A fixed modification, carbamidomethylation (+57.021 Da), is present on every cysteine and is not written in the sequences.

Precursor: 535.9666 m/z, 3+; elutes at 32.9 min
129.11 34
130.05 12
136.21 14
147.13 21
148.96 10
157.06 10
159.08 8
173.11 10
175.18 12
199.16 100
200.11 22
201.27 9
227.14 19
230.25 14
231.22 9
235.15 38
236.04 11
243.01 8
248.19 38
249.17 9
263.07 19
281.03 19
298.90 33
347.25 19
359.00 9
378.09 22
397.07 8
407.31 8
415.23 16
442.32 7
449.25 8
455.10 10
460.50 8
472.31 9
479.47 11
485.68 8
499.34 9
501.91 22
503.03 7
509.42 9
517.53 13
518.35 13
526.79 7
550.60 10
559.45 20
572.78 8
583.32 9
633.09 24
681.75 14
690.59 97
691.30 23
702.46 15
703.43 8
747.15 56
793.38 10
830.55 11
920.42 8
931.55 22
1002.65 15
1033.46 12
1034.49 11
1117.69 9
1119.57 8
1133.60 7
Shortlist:
- LIDFDATKNQIVTK | almost certain, 99%
Theoretical neutral mass: 1604.8774 Da | Explained intensity: 49% | Cleavages seen: 11 of 13
Fragment ions:
129.11 34 y1-H2O
130.05 12 ?
136.21 14 ?
147.13 21 y1
148.96 10 ?
157.06 10 ?
159.08 8 ?
173.11 10 ?
175.18 12 ?
199.16 100 a2
200.11 22 ?
201.27 9 ?
227.14 19 b2
230.25 14 ?
231.22 9 ?
235.15 38 ?
236.04 11 ?
243.01 8 ?
248.19 38 y2
249.17 9 ?
263.07 19 ?
281.03 19 ?
298.90 33 ?
347.25 19 y3
359.00 9 ?
378.09 22 ?
397.07 8 ?
407.31 8 ?
415.23 16 ?
442.32 7 y4-H2O
449.25 8 ?
455.10 10 ?
460.50 8 ?
472.31 9 ?
479.47 11 ?
485.68 8 ?
499.34 9 ?
501.91 22 y9^2
503.03 7 ?
509.42 9 ?
517.53 13 ?
518.35 13 ?
526.79 7 ?
550.60 10 ?
559.45 20 y10^2
572.78 8 ?
583.32 9 ?
633.09 24 y11^2
681.75 14 ?
690.59 97 y12^2
691.30 23 ?
702.46 15 y6
703.43 8 y6+i
747.15 56 y13^2
793.38 10 ?
830.55 11 y7
920.42 8 ?
931.55 22 y8
1002.65 15 y9
1033.46 12 ?
1034.49 11 ?
1117.69 9 y10
1119.57 8 ?
1133.60 7 ?

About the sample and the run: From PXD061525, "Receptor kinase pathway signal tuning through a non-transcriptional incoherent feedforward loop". The sample was taken from Arabidopsis thaliana. Protease for the digest: trypsin. Acquired on Orbitrap Fusion. Fragment masses are of low resolution, good to about 0.5 m/z.